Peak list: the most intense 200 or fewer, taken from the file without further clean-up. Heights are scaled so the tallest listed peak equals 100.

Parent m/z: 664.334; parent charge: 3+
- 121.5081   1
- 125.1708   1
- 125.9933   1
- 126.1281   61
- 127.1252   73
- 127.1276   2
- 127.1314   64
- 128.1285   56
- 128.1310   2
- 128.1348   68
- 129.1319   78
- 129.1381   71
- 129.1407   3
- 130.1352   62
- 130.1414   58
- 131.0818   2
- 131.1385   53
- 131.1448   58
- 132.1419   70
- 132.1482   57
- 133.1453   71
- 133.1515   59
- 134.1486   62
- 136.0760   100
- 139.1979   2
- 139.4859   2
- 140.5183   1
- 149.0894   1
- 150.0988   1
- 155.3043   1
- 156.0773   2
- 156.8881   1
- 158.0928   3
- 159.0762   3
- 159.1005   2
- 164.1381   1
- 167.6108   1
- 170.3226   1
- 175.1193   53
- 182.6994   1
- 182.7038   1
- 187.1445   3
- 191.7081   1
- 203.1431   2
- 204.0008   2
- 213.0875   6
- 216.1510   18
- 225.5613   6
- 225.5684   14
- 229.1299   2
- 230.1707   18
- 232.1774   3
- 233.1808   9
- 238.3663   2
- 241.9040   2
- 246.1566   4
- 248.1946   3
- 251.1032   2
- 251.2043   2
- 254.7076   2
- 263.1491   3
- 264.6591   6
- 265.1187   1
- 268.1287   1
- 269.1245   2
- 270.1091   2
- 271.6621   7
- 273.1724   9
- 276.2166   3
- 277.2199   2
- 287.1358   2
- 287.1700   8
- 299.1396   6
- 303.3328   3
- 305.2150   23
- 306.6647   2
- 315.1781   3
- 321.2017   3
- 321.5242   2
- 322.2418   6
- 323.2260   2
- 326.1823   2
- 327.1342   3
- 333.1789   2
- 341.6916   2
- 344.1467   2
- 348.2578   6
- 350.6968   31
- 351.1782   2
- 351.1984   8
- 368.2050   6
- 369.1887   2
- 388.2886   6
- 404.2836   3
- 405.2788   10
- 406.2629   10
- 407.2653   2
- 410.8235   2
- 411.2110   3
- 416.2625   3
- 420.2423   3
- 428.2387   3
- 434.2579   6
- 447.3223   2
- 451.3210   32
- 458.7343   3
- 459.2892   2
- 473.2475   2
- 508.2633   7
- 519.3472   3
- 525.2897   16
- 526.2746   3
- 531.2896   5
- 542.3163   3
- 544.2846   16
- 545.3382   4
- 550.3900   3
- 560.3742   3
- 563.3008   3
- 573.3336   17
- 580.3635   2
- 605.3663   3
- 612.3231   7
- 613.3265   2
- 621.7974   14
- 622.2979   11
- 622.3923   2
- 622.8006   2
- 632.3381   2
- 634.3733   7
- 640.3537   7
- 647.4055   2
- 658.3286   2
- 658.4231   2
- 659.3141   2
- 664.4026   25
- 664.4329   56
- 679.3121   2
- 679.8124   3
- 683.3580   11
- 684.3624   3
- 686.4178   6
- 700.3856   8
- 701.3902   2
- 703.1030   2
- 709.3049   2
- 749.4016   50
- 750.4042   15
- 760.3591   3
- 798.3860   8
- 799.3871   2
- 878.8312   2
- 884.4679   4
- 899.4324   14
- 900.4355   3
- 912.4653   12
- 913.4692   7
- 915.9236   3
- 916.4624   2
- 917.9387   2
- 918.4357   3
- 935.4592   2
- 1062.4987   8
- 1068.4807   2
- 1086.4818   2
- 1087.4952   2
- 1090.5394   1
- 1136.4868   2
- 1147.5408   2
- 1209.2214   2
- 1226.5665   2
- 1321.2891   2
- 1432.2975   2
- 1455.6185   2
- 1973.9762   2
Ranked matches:
#1 [TMTpro]-TLDDYYTDASPNRR (99%)
Molecular formula: C79[13C]7H132N22[15N]2O30
Monoisotopic mass: 1989.9717 Da
Explained intensity: 76%
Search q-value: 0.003
Protein: Phospholipase ABHD3 (Abhd3, D4A3D4)
Location: 449-462
Observed mass: 1989.980 Da
Residues the ladder does not order: T7-D8, P11-R13
Labelled peaks:
mz,ion
175.12,y(1)
542.32,y(4)
271.66,y(4)(2+)
315.18,y(5)(2+)
700.39,y(6)
350.70,y(6)(2+)
916.46,y(8)
458.73,y(8)(2+)
621.80,y(10)(2+)
679.31,y(11)(2+)
406.26,b(1)
519.35,b(2)
634.37,b(3)
749.40,b(4)
912.47,b(5)
158.09,y(1)-NH3
428.24,y(3)-NH3
525.29,y(4)-NH3
263.15,y(4)-NH3(2+)
612.32,y(5)-NH3
306.66,y(5)-NH3(2+)
683.36,y(6)-NH3
341.69,y(6)-H2O(2+)
798.39,y(7)-NH3
899.43,y(8)-NH3
1062.50,y(9)-NH3
1455.62,y(12)-NH3
884.47,a(5)
658.33,precursor-H2O(3+)
131.08,internal AS-CO
159.08,internal AS
265.12,internal YT
299.14,internal YY-CO
327.13,internal YY
344.15,internal LDD
368.21,internal PNR
136.08,immonium Y
305.22,intact tag
126.13,tag reporter
127.13,tag reporter
127.13,tag reporter
127.13,tag reporter
128.13,tag reporter
128.13,tag reporter
128.13,tag reporter
129.13,tag reporter
129.14,tag reporter
129.14,tag reporter
130.14,tag reporter
130.14,tag reporter
131.14,tag reporter
131.14,tag reporter
132.14,tag reporter
132.15,tag reporter
133.15,tag reporter
133.15,tag reporter
134.15,tag reporter
351.20,y(6)(2+) M+1
407.27,b(1) M+1
613.33,y(5)-NH3 M+1
622.30,y(10)(2+) M+1
622.80,y(10)(2+) M+2
684.36,y(6)-NH3 M+1
701.39,y(6) M+1
750.40,b(4) M+1
799.39,y(7)-NH3 M+1
900.44,y(8)-NH3 M+1
913.47,b(5) M+1

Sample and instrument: Sample source (organism): Rattus norvegicus. Experimental condition: material: whole brain. The proteins were cleaved with trypsin. Precursors were fragmented using HCD; instrument: Orbitrap Fusion.